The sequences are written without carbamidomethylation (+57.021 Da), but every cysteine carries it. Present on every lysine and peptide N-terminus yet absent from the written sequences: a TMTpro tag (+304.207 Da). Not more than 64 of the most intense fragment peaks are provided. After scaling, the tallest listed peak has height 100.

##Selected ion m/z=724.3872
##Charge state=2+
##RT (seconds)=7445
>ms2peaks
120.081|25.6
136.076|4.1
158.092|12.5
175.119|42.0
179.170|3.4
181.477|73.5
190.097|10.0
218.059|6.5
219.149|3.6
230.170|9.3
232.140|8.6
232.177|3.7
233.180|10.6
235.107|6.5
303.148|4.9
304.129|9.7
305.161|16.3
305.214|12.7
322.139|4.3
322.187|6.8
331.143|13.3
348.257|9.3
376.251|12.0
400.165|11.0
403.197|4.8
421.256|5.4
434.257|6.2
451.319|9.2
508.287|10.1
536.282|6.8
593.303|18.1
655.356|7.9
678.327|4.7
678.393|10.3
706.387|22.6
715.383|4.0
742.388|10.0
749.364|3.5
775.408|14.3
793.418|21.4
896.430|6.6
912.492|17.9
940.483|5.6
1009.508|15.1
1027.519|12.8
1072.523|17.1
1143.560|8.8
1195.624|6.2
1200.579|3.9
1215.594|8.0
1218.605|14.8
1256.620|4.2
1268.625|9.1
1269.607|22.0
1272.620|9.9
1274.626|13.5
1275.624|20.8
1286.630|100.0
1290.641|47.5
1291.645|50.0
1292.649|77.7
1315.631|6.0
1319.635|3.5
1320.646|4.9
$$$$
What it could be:
1. ACGLSFSVFR (almost certain, 99%)
PTMs: only the fixed ones
Elemental formula: C59[13C]7H103N15[15N]2O17S
Calculated mass: 1446.7614 Da
Matched intensity: 38%
Bonds covered: 9 of 9
Neutral mass: 1446.760 Da
Residues the ladder does not order: none
Identified fragments:
- 175.12: y1
- 120.08: imm F
- 706.39: b4
- 793.42: b5
- 593.30: b3
- 912.49: y8
- 1072.52: y9
- 305.16: y2-NH3
- 1009.51: b7-H2O
- 775.41: b5-H2O
- 331.14: internal CGL
- 1027.52: b7
- 305.21: tag ion
- 158.09: y1-NH3
- 376.25: b1
- 678.39: a4
- 508.29: y4
- 742.39: y6
- 304.13: internal SFS-H2O
- 348.26: a1
- 655.36: y5
- 536.28: b2
- 322.19: y2
- 940.48: b6
- 421.26: y3
- 322.14: internal SFS
- 715.38: p-H2O++

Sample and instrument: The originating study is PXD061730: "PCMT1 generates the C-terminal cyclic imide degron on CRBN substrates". Species listed for the study: Homo sapiens and Mus musculus. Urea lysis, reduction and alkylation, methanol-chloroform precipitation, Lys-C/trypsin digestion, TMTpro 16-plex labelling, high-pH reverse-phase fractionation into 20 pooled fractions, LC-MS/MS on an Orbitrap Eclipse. Sample conditions: run type: fraction series; material: hippocampus; tmt channels: wild type and Crbn knockout mice (4 each); fraction: 10. For digestion, trypsin was used. MS instrument: Orbitrap Eclipse | fragmentation: HCD.